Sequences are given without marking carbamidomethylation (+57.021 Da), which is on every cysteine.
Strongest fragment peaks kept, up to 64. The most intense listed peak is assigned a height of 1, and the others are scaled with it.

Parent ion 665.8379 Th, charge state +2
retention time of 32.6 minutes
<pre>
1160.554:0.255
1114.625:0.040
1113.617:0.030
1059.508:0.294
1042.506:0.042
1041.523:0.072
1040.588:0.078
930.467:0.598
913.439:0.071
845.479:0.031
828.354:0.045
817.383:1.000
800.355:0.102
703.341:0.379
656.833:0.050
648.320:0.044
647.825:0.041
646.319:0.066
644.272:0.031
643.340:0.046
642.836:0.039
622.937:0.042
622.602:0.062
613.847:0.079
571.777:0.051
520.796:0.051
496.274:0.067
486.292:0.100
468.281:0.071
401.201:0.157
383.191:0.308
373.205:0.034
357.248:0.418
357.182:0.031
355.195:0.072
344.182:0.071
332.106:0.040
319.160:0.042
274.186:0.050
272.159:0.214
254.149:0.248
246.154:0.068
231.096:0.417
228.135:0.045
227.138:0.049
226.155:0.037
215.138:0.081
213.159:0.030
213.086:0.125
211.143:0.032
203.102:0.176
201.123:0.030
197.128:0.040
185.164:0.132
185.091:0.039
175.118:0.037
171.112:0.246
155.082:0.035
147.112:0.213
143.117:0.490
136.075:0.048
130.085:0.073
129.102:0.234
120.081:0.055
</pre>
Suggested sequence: GLTEINGCEPLK [99%]
Calculated monoisotopic mass: 1329.6599 Da
Bond coverage: 9 of 11
Protein: E1 ubiquitin-activating enzyme (uba-1, Q27481)
Protein positions: 307-318
Precursor neutral mass: 1329.661 Da
Residues the ladder does not order: G1-L2, P10-L11
Annotated peaks: 147.112 (y1); 357.248 (y3); 486.292 (y4); 646.319 (y5); 703.341 (y6); 817.383 (y7); 930.467 (y8); 1059.508 (y9); 1160.554 (y10); 171.112 (b2); 272.159 (b3); 401.201 (b4); 129.102 (y1-H2O); 130.085 (y1-NH3); 468.281 (y4-H2O); 800.355 (y7-NH3); 913.439 (y8-NH3); 571.777 (y10-H2O++); 254.149 (b3-H2O); 383.191 (b4-H2O); 496.274 (b5-H2O); 828.354 (b8-NH3); 143.117 (a2); 373.205 (a4); 656.833 (precursor-H2O++); 197.128 (internal LT-H2O); 203.102 (internal TE-CO); 211.143 (internal PL); 213.086 (internal TE-H2O); 215.138 (internal LT); 228.135 (internal IN); 231.096 (internal TE); 344.182 (internal LTE)

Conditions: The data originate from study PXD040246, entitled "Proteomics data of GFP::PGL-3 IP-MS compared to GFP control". Biological source: Caenorhabditis elegans. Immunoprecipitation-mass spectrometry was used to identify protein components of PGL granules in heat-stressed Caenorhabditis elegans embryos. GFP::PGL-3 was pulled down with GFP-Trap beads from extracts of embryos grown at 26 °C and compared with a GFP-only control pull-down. Conditions of this sample: material: embryos; treatment: heat stress (26 °C); extract: GFP-Trap immunoprecipitation. The proteins had been digested by trypsin. MS instrument: Orbitrap Exploris 480 | fragmentation: HCD.